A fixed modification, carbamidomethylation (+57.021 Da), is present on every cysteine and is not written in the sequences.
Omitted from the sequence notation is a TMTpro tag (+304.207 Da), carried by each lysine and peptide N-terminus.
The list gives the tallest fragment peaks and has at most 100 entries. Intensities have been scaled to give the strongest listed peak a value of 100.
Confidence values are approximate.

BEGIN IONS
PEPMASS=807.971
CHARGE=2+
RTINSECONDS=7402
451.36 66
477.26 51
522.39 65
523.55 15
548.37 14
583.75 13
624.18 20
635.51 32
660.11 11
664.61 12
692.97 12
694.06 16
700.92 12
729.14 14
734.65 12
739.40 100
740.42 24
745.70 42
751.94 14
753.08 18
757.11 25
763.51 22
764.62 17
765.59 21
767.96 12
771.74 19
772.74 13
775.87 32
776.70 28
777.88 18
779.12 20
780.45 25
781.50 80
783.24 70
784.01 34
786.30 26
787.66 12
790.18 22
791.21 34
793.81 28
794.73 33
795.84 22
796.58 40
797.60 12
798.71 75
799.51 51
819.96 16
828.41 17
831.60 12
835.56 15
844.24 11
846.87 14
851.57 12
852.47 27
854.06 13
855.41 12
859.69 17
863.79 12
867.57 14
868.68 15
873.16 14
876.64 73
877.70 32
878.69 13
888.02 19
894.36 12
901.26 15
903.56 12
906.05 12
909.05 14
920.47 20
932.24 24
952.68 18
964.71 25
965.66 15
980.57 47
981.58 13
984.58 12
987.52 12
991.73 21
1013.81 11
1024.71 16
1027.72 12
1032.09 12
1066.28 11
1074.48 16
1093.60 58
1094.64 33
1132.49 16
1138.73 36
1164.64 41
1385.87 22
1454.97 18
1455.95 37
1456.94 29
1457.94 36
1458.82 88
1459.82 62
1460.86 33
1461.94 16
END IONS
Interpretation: GDFDLQIAK - 99%
Modifications: only the fixed ones | Chemical formula: C61[13C]14H121N13[15N]4O21 | Monoisotopic mass: 1613.9274 Da | Bonds covered: 7 of 8 | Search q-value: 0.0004 | From protein: HAUS augmin-like complex subunit 3 (HAUS3, Q68CZ6) | Organism: Homo sapiens | Residues the ladder does not order: G1-D2
Ion assignments: 739.40 (b4+), 798.71 (prec-H2O++), 876.64 (y5+), 451.36 (y1+), 522.39 (y2+), 1093.60 (b7+), 477.26 (b2+), 980.57 (b6+), 1164.64 (b8+), 1138.73 (y7+), 1094.64 (b7+ isotope), 635.51 (y3+), 877.70 (y5+ isotope), 852.47 (b5+), 740.42 (b4+ isotope), 763.51 (y4+), 991.73 (y6+), 523.55 (y2+ isotope), 981.58 (b6+ isotope)

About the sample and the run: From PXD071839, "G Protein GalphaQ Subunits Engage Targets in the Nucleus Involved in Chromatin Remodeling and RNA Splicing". Source organism: Homo sapiens. Sample conditions: strain: HEK293A; material: cells; extract: streptavidin pulldown of biotinylated proteins; multiplexed conditions: Galphaq(Q209L)-TurboID, Galphaq(wild type)-TurboID, TurboID-CaaX control. The protease here was trypsin. The mass spectrometer used was Orbitrap Fusion, with CID as the fragmentation method. MS2 resolution: low (0.5 m/z tolerance).